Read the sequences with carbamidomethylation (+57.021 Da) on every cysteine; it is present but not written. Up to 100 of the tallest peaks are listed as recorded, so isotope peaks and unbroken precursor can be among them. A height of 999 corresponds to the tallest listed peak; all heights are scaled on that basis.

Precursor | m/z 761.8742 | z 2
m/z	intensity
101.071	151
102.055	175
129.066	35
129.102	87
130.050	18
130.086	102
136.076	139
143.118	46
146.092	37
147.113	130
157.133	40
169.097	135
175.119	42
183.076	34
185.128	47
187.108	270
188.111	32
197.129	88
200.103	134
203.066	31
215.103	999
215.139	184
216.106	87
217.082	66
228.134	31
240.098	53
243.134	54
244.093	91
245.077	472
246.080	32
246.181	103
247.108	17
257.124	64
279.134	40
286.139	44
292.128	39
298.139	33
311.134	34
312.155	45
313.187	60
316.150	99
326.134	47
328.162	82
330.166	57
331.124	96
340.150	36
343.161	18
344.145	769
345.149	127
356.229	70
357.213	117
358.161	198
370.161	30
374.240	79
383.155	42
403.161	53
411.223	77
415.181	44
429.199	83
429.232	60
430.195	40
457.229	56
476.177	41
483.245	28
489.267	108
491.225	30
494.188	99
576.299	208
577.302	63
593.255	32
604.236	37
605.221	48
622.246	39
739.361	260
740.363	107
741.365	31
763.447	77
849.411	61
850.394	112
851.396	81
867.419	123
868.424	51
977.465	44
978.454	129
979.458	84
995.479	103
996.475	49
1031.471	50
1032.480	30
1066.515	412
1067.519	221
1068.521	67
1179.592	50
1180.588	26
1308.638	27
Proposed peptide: VDEIAQQYSDQVK - firm, 99%
Calculated monoisotopic mass: 1521.7311 Da
Matched intensity: 85%
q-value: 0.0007
Peptide ends: one end was not made by the enzyme
Order not fixed by the main ion series: V1-D2
What each peak is:
* 101.071 = immonium Q
* 102.055 = immonium E
* 129.102 = y1-H2O
* 130.086 = y1-NH3
* 136.076 = immonium Y
* 147.113 = y1
* 157.133 = int(IA-CO)
* 185.128 = int(IA)
* 187.108 = a2
* 188.111 = a2+i
* 200.103 = int(AQ)
* 203.066 = int(SD)
* 215.103 = b2
* 215.139 = int(EI-CO)
* 216.106 = b2+i
* 217.082 = int(DE-CO)
* 228.134 = int(QV)
* 243.134 = int(EI)
* 244.093 = int(DQ)
* 245.077 = int(DE)
* 246.080 = int(DE)+i
* 246.181 = y2
* 257.124 = int(QQ)
* 292.128 = int(QY)
* 313.187 = int(IAQ)
* 316.150 = a3
* 326.134 = b3-H2O
* 328.162 = int(AQQ)
* 331.124 = int(SDQ)
* 340.150 = int(DEI-H2O)
* 343.161 = int(DQV)
* 344.145 = b3
* 345.149 = b3+i
* 356.229 = y3-H2O
* 357.213 = y3-NH3
* 358.161 = int(DEI)
* 374.240 = y3
* 429.199 = int(DEIA)
* 429.232 = a4
* 430.195 = int(SDQV)
* 457.229 = b4
* 489.267 = y4
* 491.225 = int(AQQY)
* 494.188 = int(QYSD)
* 576.299 = y5
* 577.302 = y5+i
* 739.361 = y6
* 740.363 = y6+i
* 741.365 = y6+2i
* 849.411 = y7-H2O
* 850.394 = y7-NH3
* 851.396 = y7-NH3+i
* 867.419 = y7
* 868.424 = y7+i
* 977.465 = y8-H2O
* 978.454 = y8-NH3
* 979.458 = y8-NH3+i
* 995.479 = y8
* 996.475 = y8+i
* 1066.515 = y9
* 1067.519 = y9+i
* 1068.521 = y9+2i
* 1179.592 = y10
* 1180.588 = y10+i
* 1308.638 = y11

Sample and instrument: organism=Synechococcus elongatus PCC 7942 = FACHB-805. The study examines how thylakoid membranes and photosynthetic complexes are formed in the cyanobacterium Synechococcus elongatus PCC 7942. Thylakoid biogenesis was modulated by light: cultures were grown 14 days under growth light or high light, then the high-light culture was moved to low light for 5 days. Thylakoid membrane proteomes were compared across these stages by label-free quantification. Recorded for this sample: strain: PCC 7942; material: isolated thylakoid membranes; genotype: wild type; medium: BG11; treatment: growth light (40 µmol photons m-2 s-1); time: 14 days. Protein cleavage by trypsin. Instrument: Q Exactive.